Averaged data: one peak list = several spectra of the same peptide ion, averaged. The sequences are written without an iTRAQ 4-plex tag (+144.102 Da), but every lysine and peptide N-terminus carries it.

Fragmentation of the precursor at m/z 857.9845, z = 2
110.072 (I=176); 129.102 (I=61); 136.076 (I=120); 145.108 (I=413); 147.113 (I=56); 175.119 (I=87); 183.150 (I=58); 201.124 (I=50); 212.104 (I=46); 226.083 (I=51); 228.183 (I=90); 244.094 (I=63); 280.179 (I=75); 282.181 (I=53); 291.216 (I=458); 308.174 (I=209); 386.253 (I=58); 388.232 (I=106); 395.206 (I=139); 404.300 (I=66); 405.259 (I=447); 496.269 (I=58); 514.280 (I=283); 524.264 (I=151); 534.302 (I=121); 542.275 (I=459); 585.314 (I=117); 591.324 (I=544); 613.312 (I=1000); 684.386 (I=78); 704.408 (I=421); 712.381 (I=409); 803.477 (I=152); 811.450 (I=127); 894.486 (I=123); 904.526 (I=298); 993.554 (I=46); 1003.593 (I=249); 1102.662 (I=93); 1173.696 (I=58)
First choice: YSFAVVTVLGENK (almost certain, 99%)
Chemical formula: C74[13C]6H127N17[15N]2O22
Bond coverage: 12 of 12
Ion assignments: b4 (613.31), y4 (591.32), b3 (542.28), y1 (291.22), y2 (405.26), y5 (704.41), tag ion (145.11), b5 (712.38), y7 (904.53), a3 (514.28), y8 (1003.59), b1 (308.17), y6 (803.48), b3-H2O (524.26), b2 (395.21), b6 (811.45), b7-H2O (894.49), y3 (534.30), immonium Y (136.08), a4 (585.31), y2-NH3 (388.23), y9 (1102.66), a5 (684.39), a1 (280.18), EN internal (244.09), y10 (1173.70), EN-H2O internal (226.08), VT internal (201.12), b8-H2O (993.55)

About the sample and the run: This sample is of Plasmodium falciparum origin. Method used for fragmentation: HCD.